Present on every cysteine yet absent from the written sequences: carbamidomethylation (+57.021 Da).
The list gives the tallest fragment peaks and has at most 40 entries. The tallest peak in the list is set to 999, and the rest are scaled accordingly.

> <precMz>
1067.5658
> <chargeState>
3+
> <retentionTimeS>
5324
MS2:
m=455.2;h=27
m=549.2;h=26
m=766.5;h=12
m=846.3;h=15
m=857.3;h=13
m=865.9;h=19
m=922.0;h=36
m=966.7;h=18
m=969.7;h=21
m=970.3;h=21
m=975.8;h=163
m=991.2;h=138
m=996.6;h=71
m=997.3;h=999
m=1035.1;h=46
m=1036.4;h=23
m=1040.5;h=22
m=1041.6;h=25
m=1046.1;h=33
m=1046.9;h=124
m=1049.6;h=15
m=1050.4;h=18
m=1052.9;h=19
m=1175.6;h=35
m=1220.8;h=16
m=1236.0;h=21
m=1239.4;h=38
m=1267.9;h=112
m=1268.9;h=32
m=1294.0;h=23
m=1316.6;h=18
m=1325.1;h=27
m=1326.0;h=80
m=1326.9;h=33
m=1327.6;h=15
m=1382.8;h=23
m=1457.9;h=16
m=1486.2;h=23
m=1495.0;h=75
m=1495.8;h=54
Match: unknown
Observed mass: 3199.676 Da

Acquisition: Sample species: Mus musculus. Conditions of this sample: strain: C57BL/6J; material: soleus muscle; treatment: hypergravity. The proteins were cleaved with trypsin. Analysis was carried out on LTQ Orbitrap Elite. MS2 resolution: low (0.5 m/z tolerance).